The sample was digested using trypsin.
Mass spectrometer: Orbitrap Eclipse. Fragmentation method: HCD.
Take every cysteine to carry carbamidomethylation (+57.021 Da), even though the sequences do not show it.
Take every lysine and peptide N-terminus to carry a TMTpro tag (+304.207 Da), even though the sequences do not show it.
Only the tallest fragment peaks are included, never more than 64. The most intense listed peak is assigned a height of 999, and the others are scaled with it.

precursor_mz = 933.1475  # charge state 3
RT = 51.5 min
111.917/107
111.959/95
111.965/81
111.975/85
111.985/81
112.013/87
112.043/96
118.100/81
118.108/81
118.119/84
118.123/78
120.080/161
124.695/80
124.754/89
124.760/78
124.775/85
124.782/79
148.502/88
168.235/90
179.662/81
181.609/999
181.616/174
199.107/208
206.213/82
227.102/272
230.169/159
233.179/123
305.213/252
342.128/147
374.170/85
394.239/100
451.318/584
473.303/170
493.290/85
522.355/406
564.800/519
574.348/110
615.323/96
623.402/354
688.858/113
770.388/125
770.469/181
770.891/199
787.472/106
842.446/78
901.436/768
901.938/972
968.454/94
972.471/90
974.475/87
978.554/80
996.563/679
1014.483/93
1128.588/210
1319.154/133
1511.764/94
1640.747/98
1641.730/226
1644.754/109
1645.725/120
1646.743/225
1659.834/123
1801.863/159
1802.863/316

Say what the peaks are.
* 451.318 = y1
* 522.355 = y2
* 623.402 = y3
* 770.469 = y4
* 996.563 = y6
* 473.303 = b2
* 574.348 = b3
* 787.472 = b5
* 394.239 = b5^2+
* 1128.588 = b8
* 564.800 = b8^2+
* 615.323 = b9^2+
* 688.858 = b10^2+
* 770.388 = b11^2+
* 1801.863 = b13
* 901.436 = b13^2+
* 1014.483 = b15^2+
* 978.554 = y6-18
* 199.107 = int PE-28
* 227.102 = int PE
* 342.128 = int PED
* 374.170 = int PEF
* 120.080 = immonium F
* 305.213 = tag ion
* 770.891 = b11^2+ isotope
* 901.938 = b13^2+ isotope
* 1802.863 = b13 isotope

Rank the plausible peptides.
1. PATGRPEDTFYFDPEFTAK	99%

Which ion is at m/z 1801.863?
The m/z 1801.863 peak is b13, meaning the first 13 residues (PATGRPEDTFYFD), charge 1+.

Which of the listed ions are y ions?
y1, y2, y3, y4 and y6.

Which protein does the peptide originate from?
Ribosomal protein S6 kinase alpha-3 (RPS6KA3, P51812), residues 346 to 364.

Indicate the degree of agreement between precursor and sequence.
The error is -1.8 ppm relative to the theoretical m/z of 933.1491.